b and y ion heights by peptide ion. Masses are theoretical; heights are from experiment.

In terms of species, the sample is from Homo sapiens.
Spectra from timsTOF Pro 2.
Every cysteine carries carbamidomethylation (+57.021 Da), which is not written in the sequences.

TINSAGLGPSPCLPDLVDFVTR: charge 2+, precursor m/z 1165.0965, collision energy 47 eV
(276.167,910) (y2);
(375.235,1000) (y3);
(544.273,848) (b6);
(637.330,834) (y5);
(657.357,655) (b7);
(714.378,662) (b8);
(849.483,965) (y7);
(898.463,903) (b10);
(1061.563,510) (y9);
(1174.647,710) (y10);
(1268.630,814) (b13)

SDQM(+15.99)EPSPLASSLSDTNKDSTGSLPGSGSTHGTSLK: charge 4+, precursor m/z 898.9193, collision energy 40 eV
(331.125,454) (b3);
(444.233,430) (y9++);
(478.160,427) (b4);
(505.298,30) (y5);
(564.786,507) (y12++);
(607.203,1000) (b5);
(621.328,478) (y13++);
(642.357,309) (y6);
(743.405,306) (y7);
(791.288,252) (b7);
(887.458,229) (y9);
(888.340,451) (b8);
(974.490,416) (y10);
(1031.512,276) (y11);
(1072.462,321) (b10);
(1128.564,329) (y12);
(1217.588,237) (y25++);
(1246.526,193) (b12);
(1261.104,359) (y26++);
(1296.623,448) (y27++);
(1328.680,163) (y14);
(1353.606,128) (b27++)

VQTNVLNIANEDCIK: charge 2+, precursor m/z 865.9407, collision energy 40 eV
(329.182,580) (b3);
(420.228,704) (y3);
(443.225,672) (b4);
(535.254,1000) (y4);
(542.293,708) (b5);
(655.377,553) (b6);
(664.297,575) (y5);
(769.420,438) (b7);
(778.340,664) (y6);
(849.377,562) (y7);
(882.504,708) (b8);
(953.541,469) (b9);
(962.461,965) (y8);
(1067.584,288) (b10);
(1076.504,929) (y9);
(1189.588,509) (y10);
(1288.657,434) (y11);
(1311.654,465) (b12);
(1503.747,420) (y13)

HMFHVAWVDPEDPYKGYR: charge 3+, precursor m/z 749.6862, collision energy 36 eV
(269.107,251) (b2);
(362.173,57) (b6++);
(392.211,364) (y6++);
(395.204,122) (y3);
(416.175,251) (b3);
(449.725,330) (y7++);
(455.213,351) (b7++);
(504.747,417) (b8++);
(523.299,144) (y4);
(553.234,397) (b4);
(562.261,394) (b9++);
(562.772,1000) (y9++);
(652.302,232) (b5);
(669.820,179) (y11++);
(686.362,167) (y5);
(723.340,359) (b6);
(732.822,273) (b12++);
(783.415,397) (y6);
(847.912,64) (y14++);
(898.442,144) (y7);
(909.419,196) (b7);
(926.927,296) (b15++);
(1008.487,237) (b8);
(1027.484,151) (y8);
(1123.514,81) (b9);
(1124.537,338) (y9);
(1239.564,247) (y10);
(1338.632,124) (y11);
(1464.636,143) (b12)

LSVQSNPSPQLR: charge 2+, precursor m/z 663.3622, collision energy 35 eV
(288.203,60) (y2);
(300.192,74) (b3);
(416.262,76) (y3);
(428.250,69) (b4);
(513.314,117) (y4);
(515.282,36) (b5);
(600.346,115) (y5);
(629.325,153) (b6);
(697.399,1000) (y6);
(726.378,45) (b7);
(811.442,325) (y7);
(813.410,90) (b8);
(898.474,84) (y8);
(910.463,82) (b9);
(1026.533,152) (y9);
(1038.521,35) (b10);
(1125.601,27) (y10);
(1151.605,20) (b11);
(1212.633,54) (y11)

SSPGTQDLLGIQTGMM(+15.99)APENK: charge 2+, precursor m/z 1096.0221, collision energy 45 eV
(487.251,696) (y4);
(558.288,739) (y5);
(899.447,442) (b9);
(956.468,1000) (b10);
(1122.492,435) (y10)

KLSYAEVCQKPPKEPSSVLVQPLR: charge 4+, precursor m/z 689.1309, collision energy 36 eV
(385.256,782) (y3);
(492.282,1000) (b4);
(513.314,659) (y4);
(563.319,700) (b5);
(612.383,735) (y5);
(725.425,771) (y13++);
(725.467,606) (y6);
(791.430,394) (b7);
(878.459,529) (b15++);
(921.975,588) (b16++)

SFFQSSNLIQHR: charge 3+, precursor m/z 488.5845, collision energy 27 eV
(235.108,729) (b2);
(312.178,444) (y2);
(390.727,383) (y6++);
(440.236,729) (y3);
(477.759,41) (y8++);
(541.789,675) (y9++);
(553.320,522) (y4);
(615.323,1000) (y10++);
(666.405,391) (y5);
(684.299,757) (b6);
(780.448,128) (y6);
(867.480,704) (y7);
(954.512,597) (y8)